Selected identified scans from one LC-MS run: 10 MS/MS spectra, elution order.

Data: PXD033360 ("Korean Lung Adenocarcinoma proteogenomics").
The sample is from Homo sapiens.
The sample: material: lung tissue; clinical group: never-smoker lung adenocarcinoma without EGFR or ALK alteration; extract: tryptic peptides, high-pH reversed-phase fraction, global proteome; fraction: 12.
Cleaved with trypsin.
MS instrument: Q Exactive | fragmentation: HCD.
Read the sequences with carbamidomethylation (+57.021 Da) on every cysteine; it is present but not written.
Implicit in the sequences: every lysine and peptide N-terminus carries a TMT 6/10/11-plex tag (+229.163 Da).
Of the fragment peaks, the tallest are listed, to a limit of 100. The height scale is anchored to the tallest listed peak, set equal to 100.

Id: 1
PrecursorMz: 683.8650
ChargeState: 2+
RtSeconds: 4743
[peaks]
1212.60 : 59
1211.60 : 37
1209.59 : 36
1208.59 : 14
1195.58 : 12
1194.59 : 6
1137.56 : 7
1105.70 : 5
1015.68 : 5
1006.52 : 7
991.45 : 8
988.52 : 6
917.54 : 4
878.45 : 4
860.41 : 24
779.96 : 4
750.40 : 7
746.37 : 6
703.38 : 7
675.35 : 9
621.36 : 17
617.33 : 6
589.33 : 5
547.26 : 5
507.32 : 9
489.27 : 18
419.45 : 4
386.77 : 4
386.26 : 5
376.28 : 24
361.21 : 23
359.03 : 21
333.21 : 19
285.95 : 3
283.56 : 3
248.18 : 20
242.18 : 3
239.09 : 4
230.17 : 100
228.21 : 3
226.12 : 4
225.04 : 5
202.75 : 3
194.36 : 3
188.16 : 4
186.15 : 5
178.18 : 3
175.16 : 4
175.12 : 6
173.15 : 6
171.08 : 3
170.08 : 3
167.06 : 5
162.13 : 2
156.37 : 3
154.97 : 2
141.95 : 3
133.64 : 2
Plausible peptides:
1. MQQENMK - 99%
Error: +0.3 ppm | Intensity explained: 46% | Protein match: rRNA 2'-O-methyltransferase fibrillarin (FBL, P22087) | Position in protein: 286-292 | Taxon: Homo sapiens
Matched peaks:
- whole tag, 230.17
- a1, 333.21
- b1, 361.21
- y1, 376.28
- b2, 489.27
- y2, 507.32
- a3, 589.33
- b3, 617.33
- y3, 621.36
- p-NH3 2+, 675.35
- b4, 746.37
- y4, 750.40
- b5, 860.41
- y5, 878.45
- y6-H2O, 988.52
- b6, 991.45
- y6, 1006.52

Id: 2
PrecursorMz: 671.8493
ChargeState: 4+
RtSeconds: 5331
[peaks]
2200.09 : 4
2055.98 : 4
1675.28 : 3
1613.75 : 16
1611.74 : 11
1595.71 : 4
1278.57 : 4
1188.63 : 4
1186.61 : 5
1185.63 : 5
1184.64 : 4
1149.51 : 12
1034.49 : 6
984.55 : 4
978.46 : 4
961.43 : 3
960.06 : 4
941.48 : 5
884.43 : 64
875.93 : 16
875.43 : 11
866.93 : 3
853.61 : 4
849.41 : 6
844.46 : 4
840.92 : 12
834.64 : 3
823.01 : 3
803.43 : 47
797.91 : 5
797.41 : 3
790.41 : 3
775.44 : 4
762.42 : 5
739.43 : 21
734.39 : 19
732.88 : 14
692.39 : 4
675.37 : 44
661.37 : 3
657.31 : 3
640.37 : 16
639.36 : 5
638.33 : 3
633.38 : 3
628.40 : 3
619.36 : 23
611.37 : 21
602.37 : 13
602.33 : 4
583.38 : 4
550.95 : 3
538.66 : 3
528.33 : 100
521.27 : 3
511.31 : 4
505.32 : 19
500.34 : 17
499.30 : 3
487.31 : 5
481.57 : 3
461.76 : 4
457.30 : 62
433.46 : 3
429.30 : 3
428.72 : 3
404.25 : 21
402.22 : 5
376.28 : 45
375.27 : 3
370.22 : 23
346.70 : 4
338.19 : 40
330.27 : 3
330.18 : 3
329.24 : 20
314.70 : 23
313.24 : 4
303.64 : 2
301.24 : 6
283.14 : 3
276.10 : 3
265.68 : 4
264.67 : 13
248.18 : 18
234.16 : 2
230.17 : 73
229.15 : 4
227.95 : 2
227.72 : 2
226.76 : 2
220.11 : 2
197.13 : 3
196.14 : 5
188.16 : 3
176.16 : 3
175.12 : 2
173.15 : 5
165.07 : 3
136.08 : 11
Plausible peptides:
1. VQAM(ox)QISSEKEEDDNEK as its M+1 isotope - 99%
Intensity explained: 62% | Protein match: Protein CDV3 homolog (CDV3, Q9UKY7) | Position in protein: 100-116 | Taxon: Homo sapiens
Matched peaks:
- whole tag, 230.17
- internal M(ox)Q, 276.10
- a1, 301.24
- b1, 329.24
- y1, 376.28
- a2, 429.30
- b2, 457.30
- y2-H2O, 487.31
- a3, 500.34
- y2, 505.32
- b3-NH3, 511.31
- b3, 528.33
- y3-NH3, 602.33
- b4-CH4SO, 611.37
- y3, 619.36
- internal SSEK, 661.37
- b4, 675.37
- y8 2+, 732.88
- y4, 734.39
- b5-CH4SO, 739.43
- a5, 775.44
- y9 2+, 797.41
- y9 2+ M+1, 797.91
- b5, 803.43
- y10 2+, 840.92
- b11-H2O 2+, 844.46
- y5, 849.41
- y11-H2O 2+, 875.43
- y11-NH3 2+, 875.93
- y11 2+, 884.43
- y6-NH3, 961.43
- y6, 978.46

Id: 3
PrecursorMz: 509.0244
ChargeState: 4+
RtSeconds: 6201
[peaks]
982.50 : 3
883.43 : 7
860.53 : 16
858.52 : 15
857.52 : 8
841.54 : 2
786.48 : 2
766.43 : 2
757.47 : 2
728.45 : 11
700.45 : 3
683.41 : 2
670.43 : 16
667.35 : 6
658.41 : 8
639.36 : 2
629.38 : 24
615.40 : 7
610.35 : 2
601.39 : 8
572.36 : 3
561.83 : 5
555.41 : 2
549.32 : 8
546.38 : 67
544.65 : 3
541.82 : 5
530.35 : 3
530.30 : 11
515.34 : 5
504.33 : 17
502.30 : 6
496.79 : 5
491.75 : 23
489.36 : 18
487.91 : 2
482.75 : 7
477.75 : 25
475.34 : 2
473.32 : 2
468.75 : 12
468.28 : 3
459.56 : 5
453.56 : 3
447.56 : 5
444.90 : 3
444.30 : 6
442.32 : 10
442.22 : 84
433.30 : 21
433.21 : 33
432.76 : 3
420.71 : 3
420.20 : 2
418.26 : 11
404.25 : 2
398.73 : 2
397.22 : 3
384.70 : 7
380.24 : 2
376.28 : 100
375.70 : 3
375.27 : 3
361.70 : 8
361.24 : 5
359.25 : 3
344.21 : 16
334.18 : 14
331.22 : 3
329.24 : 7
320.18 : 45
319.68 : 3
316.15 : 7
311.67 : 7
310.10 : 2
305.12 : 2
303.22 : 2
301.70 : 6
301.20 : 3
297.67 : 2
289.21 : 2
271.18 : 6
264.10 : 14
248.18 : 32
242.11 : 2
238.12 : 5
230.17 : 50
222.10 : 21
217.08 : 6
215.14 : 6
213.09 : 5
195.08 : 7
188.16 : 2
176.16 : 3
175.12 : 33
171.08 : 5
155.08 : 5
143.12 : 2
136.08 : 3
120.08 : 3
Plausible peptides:
1. NWHTDVIEM(ox)NGIK as its M+2 isotope - 90%
2. NWHTDVIEM(ox)N(deam)GIK as its M+1 isotope - 10%
Intensity explained: 46% | Protein match: Active breakpoint cluster region-related protein (ABR, Q12979) | Position in protein: 607-619 | Taxon: Homo sapiens
Matched peaks for the first candidate:
- internal TD, 217.08
- whole tag, 230.17
- internal TDV, 316.15
- b3 2+, 334.18
- b1, 344.21
- y1-NH3, 359.25
- b4-H2O 2+, 375.70
- y1, 376.28
- b4 2+, 384.70
- b5-H2O 2+, 433.21
- b5 2+, 442.22
- b6-H2O 2+, 482.75
- y2, 489.36
- b6 2+, 491.75
- a2, 502.30
- b2, 530.30
- y3, 546.38
- a3, 639.36
- b3, 667.35
- b5, 883.43
- b6, 982.50

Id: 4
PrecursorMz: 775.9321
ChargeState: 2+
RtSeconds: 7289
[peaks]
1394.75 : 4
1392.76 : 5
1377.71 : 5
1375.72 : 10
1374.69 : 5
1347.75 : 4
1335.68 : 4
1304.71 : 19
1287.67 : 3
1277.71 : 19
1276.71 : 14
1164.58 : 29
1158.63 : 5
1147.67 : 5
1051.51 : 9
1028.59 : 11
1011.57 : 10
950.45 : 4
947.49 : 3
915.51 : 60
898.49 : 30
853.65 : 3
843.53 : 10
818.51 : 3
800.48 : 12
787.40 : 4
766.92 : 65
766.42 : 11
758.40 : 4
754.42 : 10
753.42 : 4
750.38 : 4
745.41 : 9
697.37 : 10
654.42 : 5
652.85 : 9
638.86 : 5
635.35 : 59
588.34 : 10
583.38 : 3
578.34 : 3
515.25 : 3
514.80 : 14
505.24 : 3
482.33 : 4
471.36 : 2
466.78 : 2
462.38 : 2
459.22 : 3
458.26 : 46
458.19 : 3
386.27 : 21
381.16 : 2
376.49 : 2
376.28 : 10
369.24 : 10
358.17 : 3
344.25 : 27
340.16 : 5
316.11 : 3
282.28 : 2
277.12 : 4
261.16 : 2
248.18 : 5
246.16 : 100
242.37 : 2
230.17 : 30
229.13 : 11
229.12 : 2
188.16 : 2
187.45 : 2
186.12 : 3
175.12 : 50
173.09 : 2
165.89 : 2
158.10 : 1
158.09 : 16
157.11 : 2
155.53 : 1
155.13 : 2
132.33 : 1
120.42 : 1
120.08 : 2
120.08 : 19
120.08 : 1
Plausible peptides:
1. RLTAEDLFEAR as its M+1 isotope - 99%
Intensity explained: 78% | Protein match: Plectin (PLEC, Q15149) | Position in protein: 3783-3793 | Taxon: Homo sapiens
Matched peaks:
- imm F, 120.08
- y1-H2O, 157.11
- y1-NH3, 158.09
- internal TA, 173.09
- y1, 175.12
- internal DL, 229.12
- y2-NH3, 229.13
- whole tag, 230.17
- y2, 246.16
- internal LF, 261.16
- internal FE, 277.12
- internal AED, 316.11
- y3-NH3, 358.17
- b1, 386.27
- b6 2+, 458.26
- a2, 471.36
- b2-NH3, 482.33
- y4-NH3, 505.24
- b7 2+, 514.80
- b3-NH3, 583.38
- b8 2+, 588.34
- y5, 635.35
- b9 2+, 652.85
- b4-NH3, 654.42
- y6, 750.38
- p-H2O 2+, 766.42
- p-NH3 2+, 766.92
- b5, 800.48
- b6-NH3, 898.49
- b6, 915.51
- y8, 950.45
- b7-NH3, 1011.57
- b7, 1028.59
- y9, 1051.51
- b8-NH3, 1158.63
- y10, 1164.58
- a9, 1276.71
- a9 M+1, 1277.71
- b9-NH3, 1287.67
- b9, 1304.71

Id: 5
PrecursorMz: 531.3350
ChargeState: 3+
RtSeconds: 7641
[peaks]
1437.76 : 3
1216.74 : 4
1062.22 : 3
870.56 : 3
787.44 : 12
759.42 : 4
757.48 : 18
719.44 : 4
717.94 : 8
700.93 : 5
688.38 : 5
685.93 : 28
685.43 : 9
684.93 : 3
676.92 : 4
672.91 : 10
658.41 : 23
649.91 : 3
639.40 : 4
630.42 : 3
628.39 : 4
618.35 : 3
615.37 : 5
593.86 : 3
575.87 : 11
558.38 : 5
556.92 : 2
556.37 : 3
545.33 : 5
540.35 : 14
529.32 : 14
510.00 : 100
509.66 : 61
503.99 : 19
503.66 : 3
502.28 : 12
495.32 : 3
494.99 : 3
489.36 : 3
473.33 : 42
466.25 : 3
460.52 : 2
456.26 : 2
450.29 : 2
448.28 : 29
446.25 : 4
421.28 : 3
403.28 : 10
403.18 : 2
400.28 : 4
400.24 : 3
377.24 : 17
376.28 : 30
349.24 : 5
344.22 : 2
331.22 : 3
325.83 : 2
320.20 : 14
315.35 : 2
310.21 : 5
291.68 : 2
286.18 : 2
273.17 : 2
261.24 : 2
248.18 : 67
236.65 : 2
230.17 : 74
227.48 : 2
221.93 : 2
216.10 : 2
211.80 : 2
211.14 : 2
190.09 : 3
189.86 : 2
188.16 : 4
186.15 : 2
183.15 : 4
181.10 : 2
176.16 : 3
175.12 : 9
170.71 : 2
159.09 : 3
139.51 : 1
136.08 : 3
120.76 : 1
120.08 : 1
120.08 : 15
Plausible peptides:
1. FAPIVLTM(ox)PK as its M+1 isotope - 90%
Intensity explained: 52% | Protein match: Cartilage intermediate layer protein 1 (CILP, O75339) | Position in protein: 282-291 | Taxon: Homo sapiens
Matched peaks:
- imm F, 120.08
- whole tag, 230.17
- internal PIV, 310.21
- a1, 349.24
- y1, 376.28
- b1, 377.24
- b2, 448.28
- y2, 473.33
- p-CH4SO 3+, 509.66
- p-CH4SO 3+ M+1, 510.00
- b3, 545.33
- y3-CH4SO, 556.37
- a4, 630.42
- b4, 658.41
- b5, 757.48
- b6, 870.56

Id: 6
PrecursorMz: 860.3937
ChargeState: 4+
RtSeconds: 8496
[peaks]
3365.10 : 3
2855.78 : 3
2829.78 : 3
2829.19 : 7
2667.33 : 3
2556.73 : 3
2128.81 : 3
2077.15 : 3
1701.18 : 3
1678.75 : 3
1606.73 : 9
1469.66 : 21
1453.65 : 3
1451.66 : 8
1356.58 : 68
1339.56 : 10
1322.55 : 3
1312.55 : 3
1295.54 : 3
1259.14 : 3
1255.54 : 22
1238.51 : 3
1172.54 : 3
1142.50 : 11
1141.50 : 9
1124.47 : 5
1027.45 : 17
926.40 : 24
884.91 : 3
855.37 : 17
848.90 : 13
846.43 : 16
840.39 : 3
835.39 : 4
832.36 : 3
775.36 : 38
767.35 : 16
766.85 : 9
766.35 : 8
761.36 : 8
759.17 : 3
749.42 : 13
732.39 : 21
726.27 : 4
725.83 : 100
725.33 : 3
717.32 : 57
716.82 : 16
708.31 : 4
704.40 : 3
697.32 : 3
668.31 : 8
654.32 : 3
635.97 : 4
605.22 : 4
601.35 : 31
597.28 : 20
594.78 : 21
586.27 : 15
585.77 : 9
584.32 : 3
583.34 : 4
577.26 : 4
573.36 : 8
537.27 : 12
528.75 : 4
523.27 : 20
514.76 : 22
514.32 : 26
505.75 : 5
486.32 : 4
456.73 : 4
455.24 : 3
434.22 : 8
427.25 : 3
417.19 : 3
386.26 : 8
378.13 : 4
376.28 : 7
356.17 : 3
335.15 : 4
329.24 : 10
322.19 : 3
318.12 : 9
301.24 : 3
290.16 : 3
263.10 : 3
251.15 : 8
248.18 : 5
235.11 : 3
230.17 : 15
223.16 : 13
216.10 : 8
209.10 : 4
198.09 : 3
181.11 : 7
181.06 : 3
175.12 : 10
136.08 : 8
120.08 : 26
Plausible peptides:
1. VGQSMNM(ox)GSDFDVFAHITNNTAEEYVCR as its M+1 isotope - 99%
Intensity explained: 51% | Protein match: Protein-glutamine gamma-glutamyltransferase 2 (TGM2, P21980) | Position in protein: 479-506 | Taxon: Homo sapiens
Matched peaks:
- imm F, 120.08
- imm Y, 136.08
- y1, 175.12
- internal AH-CO, 181.11
- internal QS-H2O, 198.09
- internal AH, 209.10
- internal QS, 216.10
- internal HI-CO, 223.16
- whole tag, 230.17
- internal DF-CO, 235.11
- internal HI, 251.15
- internal DF, 263.10
- a1, 301.24
- y2-NH3, 318.12
- internal AHI, 322.19
- b1, 329.24
- y2, 335.15
- internal FAH, 356.17
- internal DFD, 378.13
- b2, 386.26
- y3-NH3, 417.19
- y3, 434.22
- internal VFAH, 455.24
- a3, 486.32
- b3, 514.32
- a4, 573.36
- b4-H2O, 583.34
- b4-NH3, 584.32
- y4, 597.28
- b4, 601.35
- a5, 704.40
- y5-H2O, 708.31
- b5, 732.39
- b6, 846.43
- y6, 855.37
- y7, 926.40
- y8, 1027.45
- y9-NH3, 1124.47
- y9, 1141.50
- y19-NH3 2+, 1142.50
- y10-NH3, 1238.51
- y10, 1255.54
- y11-NH3, 1339.56
- y11, 1356.58
- y12-H2O, 1451.66
- y12, 1469.66
- y13, 1606.73

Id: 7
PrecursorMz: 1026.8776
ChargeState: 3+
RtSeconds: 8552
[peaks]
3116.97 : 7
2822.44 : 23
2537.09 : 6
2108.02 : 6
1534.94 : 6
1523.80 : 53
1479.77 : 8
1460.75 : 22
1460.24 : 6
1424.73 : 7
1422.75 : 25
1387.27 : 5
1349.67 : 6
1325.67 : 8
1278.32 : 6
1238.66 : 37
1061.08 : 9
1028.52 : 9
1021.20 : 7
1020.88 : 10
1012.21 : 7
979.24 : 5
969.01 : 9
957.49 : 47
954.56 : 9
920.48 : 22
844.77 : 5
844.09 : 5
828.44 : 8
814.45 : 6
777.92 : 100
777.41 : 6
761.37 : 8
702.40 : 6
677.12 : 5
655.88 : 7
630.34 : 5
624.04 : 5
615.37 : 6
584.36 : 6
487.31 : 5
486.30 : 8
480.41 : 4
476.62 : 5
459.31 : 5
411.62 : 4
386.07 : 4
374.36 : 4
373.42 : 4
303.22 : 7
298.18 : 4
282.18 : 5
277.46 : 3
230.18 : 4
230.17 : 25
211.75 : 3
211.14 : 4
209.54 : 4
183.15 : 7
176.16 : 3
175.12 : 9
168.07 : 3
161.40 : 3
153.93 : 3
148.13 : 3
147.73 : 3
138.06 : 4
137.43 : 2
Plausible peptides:
1. TGVQSLRPLEEDTPSPLAPVSQQGWR as its M+1 isotope - 99%
Intensity explained: 63% | Protein match: Telomerase protein component 1 (TEP1, Q99973) | Position in protein: 872-897 | Taxon: Homo sapiens
Matched peaks:
- y1, 175.12
- internal PL-CO, 183.15
- internal PL, 211.14
- whole tag, 230.17
- internal PLA, 282.18
- internal SPL, 298.18
- a1, 303.22
- a3, 459.31
- b7 2+, 486.30
- b3, 487.31
- b4, 615.37
- b10 2+, 655.88
- b5, 702.40
- y6, 761.37
- b12 2+, 777.92
- b13 2+, 828.44
- b15 2+, 920.48
- b7-NH3, 954.56
- y8, 957.49
- b16 2+, 969.01
- y9, 1028.52
- b18 2+, 1061.08
- y11, 1238.66
- y13, 1422.75
- y14, 1523.80

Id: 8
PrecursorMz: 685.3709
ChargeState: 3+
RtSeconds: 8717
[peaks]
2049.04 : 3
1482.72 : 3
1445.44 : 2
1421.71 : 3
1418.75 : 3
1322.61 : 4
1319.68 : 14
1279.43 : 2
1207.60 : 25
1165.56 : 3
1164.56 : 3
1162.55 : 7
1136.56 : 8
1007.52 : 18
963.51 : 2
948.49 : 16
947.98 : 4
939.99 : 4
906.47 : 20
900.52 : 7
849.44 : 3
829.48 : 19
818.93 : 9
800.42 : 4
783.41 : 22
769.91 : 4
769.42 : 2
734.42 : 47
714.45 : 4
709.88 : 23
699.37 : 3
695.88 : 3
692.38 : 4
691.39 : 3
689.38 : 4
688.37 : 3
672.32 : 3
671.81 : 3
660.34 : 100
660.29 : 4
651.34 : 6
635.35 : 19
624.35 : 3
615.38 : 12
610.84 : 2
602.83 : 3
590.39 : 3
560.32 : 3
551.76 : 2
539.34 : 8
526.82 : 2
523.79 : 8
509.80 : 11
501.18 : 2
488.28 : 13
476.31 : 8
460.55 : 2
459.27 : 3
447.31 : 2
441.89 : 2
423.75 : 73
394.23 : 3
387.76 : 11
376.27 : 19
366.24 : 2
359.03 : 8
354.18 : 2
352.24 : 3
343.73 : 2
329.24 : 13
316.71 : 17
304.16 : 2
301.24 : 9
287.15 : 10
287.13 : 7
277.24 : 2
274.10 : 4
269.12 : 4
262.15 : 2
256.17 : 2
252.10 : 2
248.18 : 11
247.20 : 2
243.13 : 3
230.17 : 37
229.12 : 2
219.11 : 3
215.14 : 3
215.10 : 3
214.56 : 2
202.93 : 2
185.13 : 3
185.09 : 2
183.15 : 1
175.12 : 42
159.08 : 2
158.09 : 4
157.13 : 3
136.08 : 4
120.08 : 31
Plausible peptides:
1. VFRVDAETGDVFAIER as its M+1 isotope - 99%
Intensity explained: 75% | Protein match: Cadherin-5 (CDH5, P33151) | Position in protein: 92-107 | Taxon: Homo sapiens
Matched peaks:
- imm F, 120.08
- internal AI-CO, 157.13
- y1-NH3, 158.09
- internal TG, 159.08
- y1, 175.12
- internal AI, 185.13
- internal VD, 215.10
- internal IE-CO, 215.14
- internal FA, 219.11
- whole tag, 230.17
- internal IE, 243.13
- internal TGD, 274.10
- y2-NH3, 287.13
- a1, 301.24
- y2, 304.16
- b3 2+, 316.71
- b1, 329.24
- b4 2+, 366.24
- b5 2+, 423.75
- b6 2+, 459.27
- b2, 476.31
- y4, 488.28
- b7 2+, 523.79
- b9 2+, 602.83
- b3-NH3, 615.38
- y5, 635.35
- b10-H2O 2+, 651.34
- b10 2+, 660.34
- b11 2+, 709.88
- b4-NH3, 714.45
- y6, 734.42
- b12 2+, 783.41
- b13 2+, 818.93
- b5-NH3, 829.48
- y7, 849.44
- b6-NH3, 900.52
- y8, 906.47
- b15 2+, 939.99
- y9, 1007.52
- y10, 1136.56
- y11, 1207.60
- b10, 1319.68
- b11, 1418.75

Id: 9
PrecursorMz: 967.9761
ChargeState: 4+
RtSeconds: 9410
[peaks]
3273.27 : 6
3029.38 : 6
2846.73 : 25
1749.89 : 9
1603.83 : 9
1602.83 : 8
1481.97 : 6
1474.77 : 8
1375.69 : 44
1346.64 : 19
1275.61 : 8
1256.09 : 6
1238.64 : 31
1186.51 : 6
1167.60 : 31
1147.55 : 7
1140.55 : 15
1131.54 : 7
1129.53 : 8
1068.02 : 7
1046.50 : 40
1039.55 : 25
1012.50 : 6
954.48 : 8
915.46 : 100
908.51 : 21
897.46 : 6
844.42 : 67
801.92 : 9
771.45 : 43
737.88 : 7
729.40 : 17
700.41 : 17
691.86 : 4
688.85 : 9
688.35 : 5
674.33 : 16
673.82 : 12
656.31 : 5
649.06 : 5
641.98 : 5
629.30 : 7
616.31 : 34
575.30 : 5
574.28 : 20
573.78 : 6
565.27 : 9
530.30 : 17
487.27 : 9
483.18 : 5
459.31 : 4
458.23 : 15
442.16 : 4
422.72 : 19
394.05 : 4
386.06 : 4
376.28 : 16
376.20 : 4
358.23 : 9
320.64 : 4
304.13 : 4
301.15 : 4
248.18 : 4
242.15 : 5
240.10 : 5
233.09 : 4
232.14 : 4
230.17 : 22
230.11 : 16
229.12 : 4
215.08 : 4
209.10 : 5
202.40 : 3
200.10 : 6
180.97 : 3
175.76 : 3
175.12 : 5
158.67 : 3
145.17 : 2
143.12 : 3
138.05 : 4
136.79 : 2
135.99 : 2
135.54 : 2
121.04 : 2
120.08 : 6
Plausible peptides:
1. QEELDAMTQALQEQDSAFGAVHAQMHAAVGQLGR as its M+2 isotope - 98%
Intensity explained: 71% | Protein match: Protein PML (PML, P29590) | Position in protein: 237-270 | Taxon: Homo sapiens
Matched peaks:
- imm F, 120.08
- y1, 175.12
- internal QA, 200.10
- internal HA, 209.10
- internal MT-H2O, 215.08
- internal LD, 229.12
- internal TQ, 230.11
- whole tag, 230.17
- y2, 232.14
- internal MT, 233.09
- internal LQ, 242.15
- internal TQA, 301.15
- internal AMT, 304.13
- b1, 358.23
- b2, 487.27
- y5, 530.30
- b3, 616.31
- y13 2+, 688.35
- y13 2+ M+1, 688.85
- y7, 700.41
- b4, 729.40
- y14 2+, 737.88
- y8, 771.45
- y16 2+, 801.92
- b5, 844.42
- y9, 908.51
- b6, 915.46
- y10, 1039.55
- b7, 1046.50
- b8-H2O, 1129.53
- y22-H2O 2+, 1131.54
- y22 2+, 1140.55
- b8, 1147.55
- y11, 1167.60
- y12, 1238.64
- b9, 1275.61
- b10, 1346.64
- y13, 1375.69
- y14, 1474.77
- y16, 1602.83
- y16 M+1, 1603.83
- y17, 1749.89

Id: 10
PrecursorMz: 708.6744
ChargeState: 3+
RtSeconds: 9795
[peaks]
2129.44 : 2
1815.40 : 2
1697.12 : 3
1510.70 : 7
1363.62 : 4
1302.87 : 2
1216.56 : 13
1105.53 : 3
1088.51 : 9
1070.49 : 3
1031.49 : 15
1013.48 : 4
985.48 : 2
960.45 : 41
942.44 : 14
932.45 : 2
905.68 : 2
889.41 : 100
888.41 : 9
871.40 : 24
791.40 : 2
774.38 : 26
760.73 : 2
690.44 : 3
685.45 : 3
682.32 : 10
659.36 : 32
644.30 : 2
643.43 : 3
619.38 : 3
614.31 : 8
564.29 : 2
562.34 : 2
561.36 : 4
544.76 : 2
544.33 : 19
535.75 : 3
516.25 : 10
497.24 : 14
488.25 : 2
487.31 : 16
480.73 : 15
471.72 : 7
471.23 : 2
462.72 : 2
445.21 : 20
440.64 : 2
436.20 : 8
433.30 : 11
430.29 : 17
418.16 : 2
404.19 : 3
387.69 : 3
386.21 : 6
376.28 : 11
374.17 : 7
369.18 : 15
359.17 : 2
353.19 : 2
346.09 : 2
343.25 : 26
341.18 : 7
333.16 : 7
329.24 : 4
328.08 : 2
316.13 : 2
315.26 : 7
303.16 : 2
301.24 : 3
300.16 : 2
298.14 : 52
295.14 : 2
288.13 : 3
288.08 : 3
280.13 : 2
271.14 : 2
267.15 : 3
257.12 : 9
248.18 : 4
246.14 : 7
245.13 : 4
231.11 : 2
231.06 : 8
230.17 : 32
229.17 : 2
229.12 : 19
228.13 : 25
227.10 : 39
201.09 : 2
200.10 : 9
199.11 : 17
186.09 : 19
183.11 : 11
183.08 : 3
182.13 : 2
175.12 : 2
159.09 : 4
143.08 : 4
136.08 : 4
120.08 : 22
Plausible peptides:
1. LSGGDDDAAGQFFPEAAQV - 99%
Error: +0.2 ppm | Intensity explained: 78% | Protein match: Annexin A6 (ANXA6, P08133) | Position in protein: 320-338 | Taxon: Homo sapiens
Matched peaks:
- imm F, 120.08
- internal AA, 143.08
- internal EA-H2O, 183.08
- internal GQ, 186.09
- internal PE-CO, 199.11
- internal AQ, 200.10
- internal EA, 201.09
- internal PE, 227.10
- y2-H2O, 228.13
- y2-NH3, 229.12
- whole tag, 230.17
- internal DD, 231.06
- internal FP, 245.13
- y2, 246.14
- internal AGQ, 257.12
- internal FF-CO, 267.15
- internal AAQ, 271.14
- internal PEA-H2O, 280.13
- internal GDD, 288.08
- internal FF, 295.14
- internal PEA, 298.14
- y3-NH3, 300.16
- a1, 315.26
- internal GQF, 333.16
- b1, 343.25
- internal DDD, 346.09
- internal PEAA, 369.18
- internal FPE, 374.17
- internal AGQF, 404.19
- b2, 430.29
- internal FPEA, 445.21
- b3, 487.31
- internal PEAAQ, 497.24
- b4, 544.33
- y6, 614.31
- b5, 659.36
- b6, 774.38
- b7-H2O, 871.40
- b7, 889.41
- a8, 932.45
- b8-H2O, 942.44
- b8, 960.45
- b9-H2O, 1013.48
- b9, 1031.49
- b10-H2O, 1070.49
- b10, 1088.51
- b11, 1216.56
- b12, 1363.62
- b13, 1510.70